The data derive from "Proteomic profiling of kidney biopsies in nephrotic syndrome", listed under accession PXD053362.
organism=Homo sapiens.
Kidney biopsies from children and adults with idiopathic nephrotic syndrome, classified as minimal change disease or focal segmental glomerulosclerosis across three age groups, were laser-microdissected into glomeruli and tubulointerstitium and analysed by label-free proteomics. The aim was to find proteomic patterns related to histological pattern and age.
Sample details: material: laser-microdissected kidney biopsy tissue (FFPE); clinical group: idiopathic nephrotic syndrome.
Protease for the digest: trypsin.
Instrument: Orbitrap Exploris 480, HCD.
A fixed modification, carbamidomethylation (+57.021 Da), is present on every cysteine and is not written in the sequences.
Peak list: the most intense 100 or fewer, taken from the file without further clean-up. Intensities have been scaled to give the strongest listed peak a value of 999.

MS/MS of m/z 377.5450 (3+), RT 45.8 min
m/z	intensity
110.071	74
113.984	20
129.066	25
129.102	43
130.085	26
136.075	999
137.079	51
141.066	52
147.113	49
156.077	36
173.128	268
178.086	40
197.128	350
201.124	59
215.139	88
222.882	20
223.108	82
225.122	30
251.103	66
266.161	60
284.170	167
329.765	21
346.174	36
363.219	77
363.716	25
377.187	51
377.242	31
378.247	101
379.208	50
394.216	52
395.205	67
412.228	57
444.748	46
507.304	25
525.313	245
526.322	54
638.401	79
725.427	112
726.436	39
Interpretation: ELYSILQHK
Confidence: 99%
Modifications: none
Elemental formula: C52H83N13O15
Monoisotopic mass: 1129.6132 Da
Error: +0.0 ppm
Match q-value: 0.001
Protein match: Glycerol-3-phosphate dehydrogenase [NAD(+)], cytoplasmic (GPD1, P21695)
Taxon: Homo sapiens
Peak identities: 110.071 is imm(H) | 129.102 is y1-H2O | 130.085 is y1-NH3 | 136.075 is imm(Y) | 137.079 is imm(Y) isotope | 147.113 is y1 | 173.128 is internal SI-CO | 201.124 is internal SI | 215.139 is a2 | 223.108 is internal YS-CO | 225.122 is b2-H2O | 251.103 is internal YS | 266.161 is y2-H2O | 284.170 is y2 | 363.219 is y6²⁺ | 379.208 is internal LQH | 394.216 is y3-H2O | 395.205 is y3-NH3 | 412.228 is y3 | 444.748 is y7²⁺ | 507.304 is y4-H2O | 525.313 is y4 | 638.401 is y5 | 725.427 is y6 | 726.436 is y6 isotope